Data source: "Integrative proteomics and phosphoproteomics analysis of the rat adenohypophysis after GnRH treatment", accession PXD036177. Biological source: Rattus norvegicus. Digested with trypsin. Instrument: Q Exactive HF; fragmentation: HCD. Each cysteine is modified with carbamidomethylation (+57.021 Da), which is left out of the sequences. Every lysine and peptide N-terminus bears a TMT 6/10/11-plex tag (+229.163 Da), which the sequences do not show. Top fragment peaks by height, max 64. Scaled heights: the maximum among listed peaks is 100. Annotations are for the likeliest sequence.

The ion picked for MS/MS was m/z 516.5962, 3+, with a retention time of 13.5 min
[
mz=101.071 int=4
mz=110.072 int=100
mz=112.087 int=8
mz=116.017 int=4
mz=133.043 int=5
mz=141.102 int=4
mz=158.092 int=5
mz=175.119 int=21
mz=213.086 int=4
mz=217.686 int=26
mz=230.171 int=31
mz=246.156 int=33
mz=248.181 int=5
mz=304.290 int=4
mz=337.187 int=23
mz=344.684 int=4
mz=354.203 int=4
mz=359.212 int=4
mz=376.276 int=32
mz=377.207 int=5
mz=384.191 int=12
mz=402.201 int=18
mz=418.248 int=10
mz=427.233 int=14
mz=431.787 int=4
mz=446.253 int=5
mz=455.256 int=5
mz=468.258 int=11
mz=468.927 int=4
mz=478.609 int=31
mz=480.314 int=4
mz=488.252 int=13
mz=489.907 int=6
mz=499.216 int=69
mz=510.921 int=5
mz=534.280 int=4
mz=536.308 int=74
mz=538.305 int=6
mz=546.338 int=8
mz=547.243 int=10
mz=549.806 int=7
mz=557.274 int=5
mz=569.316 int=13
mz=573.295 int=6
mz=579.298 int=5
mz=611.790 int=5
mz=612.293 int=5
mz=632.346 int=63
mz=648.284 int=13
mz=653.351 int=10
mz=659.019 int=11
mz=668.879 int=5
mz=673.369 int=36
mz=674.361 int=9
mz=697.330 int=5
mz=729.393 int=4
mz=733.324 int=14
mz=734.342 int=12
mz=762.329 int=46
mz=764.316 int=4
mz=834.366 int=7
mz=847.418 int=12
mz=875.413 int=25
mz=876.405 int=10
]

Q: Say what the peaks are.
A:
110.072,H immonium
133.043,C(cam) immonium
230.171,tag ion
337.187,y3(2+)
359.212,b1
376.276,y1
488.252,b2
510.921,prec-NH3(3+)
536.308,y2
648.284,b3
673.369,y3
762.329,b4
847.418,a5
875.413,b5

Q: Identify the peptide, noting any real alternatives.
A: {"EECNIHCK": "99%"}

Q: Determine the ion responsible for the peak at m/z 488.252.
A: You are looking at b2 at m/z 488.252, which corresponds to the first 2 residues (EE), charge 1+.

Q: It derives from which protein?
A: Activity-dependent neuroprotector homeobox protein (Adnp, Q9JKL8), residues 217 to 224.

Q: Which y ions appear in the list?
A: y1, y2 and y3.